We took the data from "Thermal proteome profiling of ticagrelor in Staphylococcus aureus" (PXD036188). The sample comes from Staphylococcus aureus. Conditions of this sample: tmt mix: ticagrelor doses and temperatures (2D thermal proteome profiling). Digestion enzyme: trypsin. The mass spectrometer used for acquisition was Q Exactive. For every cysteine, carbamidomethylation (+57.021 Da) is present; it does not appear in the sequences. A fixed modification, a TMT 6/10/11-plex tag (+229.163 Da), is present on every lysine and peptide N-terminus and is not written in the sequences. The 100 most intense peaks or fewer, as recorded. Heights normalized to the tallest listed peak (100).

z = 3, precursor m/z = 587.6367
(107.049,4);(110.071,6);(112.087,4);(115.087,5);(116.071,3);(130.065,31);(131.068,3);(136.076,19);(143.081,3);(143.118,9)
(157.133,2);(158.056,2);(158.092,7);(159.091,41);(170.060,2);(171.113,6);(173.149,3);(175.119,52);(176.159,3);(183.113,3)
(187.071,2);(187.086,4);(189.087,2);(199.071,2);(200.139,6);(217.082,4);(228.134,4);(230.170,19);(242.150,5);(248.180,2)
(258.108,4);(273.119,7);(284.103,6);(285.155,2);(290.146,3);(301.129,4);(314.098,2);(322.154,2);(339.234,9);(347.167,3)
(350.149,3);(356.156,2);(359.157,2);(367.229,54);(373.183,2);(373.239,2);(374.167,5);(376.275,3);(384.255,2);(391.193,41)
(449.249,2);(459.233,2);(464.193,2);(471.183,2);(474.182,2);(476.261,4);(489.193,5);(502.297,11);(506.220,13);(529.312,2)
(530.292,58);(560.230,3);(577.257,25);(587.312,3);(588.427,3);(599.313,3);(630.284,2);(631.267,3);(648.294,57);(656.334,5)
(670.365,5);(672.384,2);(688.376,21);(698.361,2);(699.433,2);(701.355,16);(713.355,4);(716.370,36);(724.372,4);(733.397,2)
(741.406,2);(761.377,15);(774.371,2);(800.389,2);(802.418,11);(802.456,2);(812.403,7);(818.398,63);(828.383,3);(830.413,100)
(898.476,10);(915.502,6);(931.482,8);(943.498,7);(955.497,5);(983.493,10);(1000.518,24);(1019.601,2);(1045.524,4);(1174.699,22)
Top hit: HYWNIGIAADTDR
Estimated confidence: 0.99
PTMs: only the fixed ones; Elemental formula: C76[13C]4H118N21[15N]O23; Calculated monoisotopic mass: 1759.8845 Da; Matched intensity: 81%; Backbone bonds with an ion: 12 of 12; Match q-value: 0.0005; Protein match: Dihydrolipoyllysine-residue acetyltransferase component of pyruvate dehydrogenase complex (pdhC, Q59821); Protein positions: 290-302; Residues whose order the peaks leave open: none
Ions assigned: 110.071 -> imm. H, 112.087 -> imm. R-NH3, 115.087 -> int. AA-CO, 136.076 -> imm. Y, 143.081 -> int. AA, 143.118 -> int. IG-CO, 158.092 -> y1-NH3, 159.091 -> imm. W, 171.113 -> int. IG, 175.119 -> y1, 187.071 -> int. AD, 189.087 -> int. DT-CO, 199.071 -> int. DT-H2O, 200.139 -> int. NI-CO, 217.082 -> int. DT, 228.134 -> int. NI, 230.170 -> cleaved tag, 242.150 -> int. GIA, 258.108 -> int. AAD, 273.119 -> y2-NH3, 285.155 -> int. NIG, 290.146 -> y2, 301.129 -> int. WN, 322.154 -> int. YW-CO, 339.234 -> a1, 350.149 -> int. YW, 359.157 -> int. AADT, 367.229 -> b1, 373.183 -> y3-H2O, 374.167 -> y3-NH3, 391.193 -> y3, 464.193 -> int. YWN, 489.193 -> y4-NH3, 502.297 -> a2, 506.220 -> y4, 530.292 -> b2, 560.230 -> y5-NH3, 577.257 -> y5, 630.284 -> y6-H2O, 631.267 -> y6-NH3, 648.294 -> y6, 688.376 -> a3, 698.361 -> b3-H2O, 716.370 -> b3, 761.377 -> y7, 800.389 -> y8-H2O, 802.418 -> a4, 812.403 -> b4-H2O, 818.398 -> y8, 830.413 -> b4, 915.502 -> a5, 931.482 -> y9, 943.498 -> b5, 983.493 -> b6-NH3, 1000.518 -> b6, 1045.524 -> y10